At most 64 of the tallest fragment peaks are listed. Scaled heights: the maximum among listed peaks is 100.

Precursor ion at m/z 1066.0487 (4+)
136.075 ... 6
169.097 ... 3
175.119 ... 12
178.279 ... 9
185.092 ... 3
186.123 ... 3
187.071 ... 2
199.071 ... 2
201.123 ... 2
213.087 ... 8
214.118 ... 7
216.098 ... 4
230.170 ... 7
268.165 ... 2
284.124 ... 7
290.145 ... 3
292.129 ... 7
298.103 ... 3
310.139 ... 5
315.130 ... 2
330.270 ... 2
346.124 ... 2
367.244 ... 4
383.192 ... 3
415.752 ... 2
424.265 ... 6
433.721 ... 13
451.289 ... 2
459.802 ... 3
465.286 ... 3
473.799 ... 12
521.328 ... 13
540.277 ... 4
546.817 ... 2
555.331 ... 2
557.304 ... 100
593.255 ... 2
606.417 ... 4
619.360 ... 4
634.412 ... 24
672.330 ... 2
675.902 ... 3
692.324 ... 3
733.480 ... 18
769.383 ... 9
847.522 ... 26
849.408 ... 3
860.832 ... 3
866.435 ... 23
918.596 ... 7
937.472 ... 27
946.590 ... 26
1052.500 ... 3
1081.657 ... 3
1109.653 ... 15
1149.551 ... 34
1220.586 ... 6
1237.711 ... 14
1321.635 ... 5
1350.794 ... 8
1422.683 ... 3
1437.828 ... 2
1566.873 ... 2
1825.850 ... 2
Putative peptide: K(tmt)YIVNVYQISEEGEQSLILSTSQTTAPDAPPDPAVDR [firm]
Modified residues: a TMT 6/10/11-plex tag on K1; Calculated monoisotopic mass: 4260.1641 Da; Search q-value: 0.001; Measured neutral mass: 4260.166 Da; Order taken from the database: K1-Y2, E12-L19, S20-Q23, P33-V35
Peak assignments: 557.304 [y5], 1149.551 [y11], 937.472 [y9], 847.522 [b5], 946.590 [b6], 634.412 [b3], 866.435 [y8], 733.480 [b4], 1109.653 [b7], 1237.711 [b8], 433.721 [y8²⁺], 521.328 [b2], 175.119 [y1], 473.799 [b6²⁺], 769.383 [y7], 1350.794 [b9], 213.087 [internal PD], 918.596 [a6], 214.118 [internal VN], 292.129 [internal YQ], 284.124 [internal APD], 230.170 [whole tag], 424.265 [b5²⁺], 136.075 [imm. Y], 1220.586 [y12], 310.139 [internal PPD], 1321.635 [y13], 606.417 [a3], 367.244 [b4²⁺], 216.098 [internal QS], 619.360 [b8²⁺], 540.277 [y5-NH3], 185.092 [internal PD-CO], 290.145 [y2], 1052.500 [y10], 675.902 [b9²⁺], 186.123 [internal VN-CO], 465.286 [b6-NH3²⁺], 1422.683 [y14], 169.097 [internal AP], 1081.657 [a7], 383.192 [internal DPAV], 849.408 [y8-NH3], 268.165 [internal PAV], 1566.873 [b11], 546.817 [b7-NH3²⁺], 1437.828 [b10], 346.124 [internal SEE], 330.270 [a1], 315.130 [internal GEQ], 1825.850 [y18], 415.752 [b5-NH3²⁺], 555.331 [b7²⁺], 672.330 [y6], 187.071 [internal EG], 593.255 [internal PDAPPD], 201.123 [internal IS]

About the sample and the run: Organisms in this study: Canis lupus familiaris and Angiostrongylus vasorum. Experimental condition: material: plasma (citrate); health: healthy; tmt channels: Angiostrongylus vasorum ESP-treated and PBS control, 5 dogs each; extract: post-polymer N-terminal peptides (TAILS). The peptides come from proteins digested with trypsin. Mass spectrometer Orbitrap Fusion Lumos, fragmentation HCD.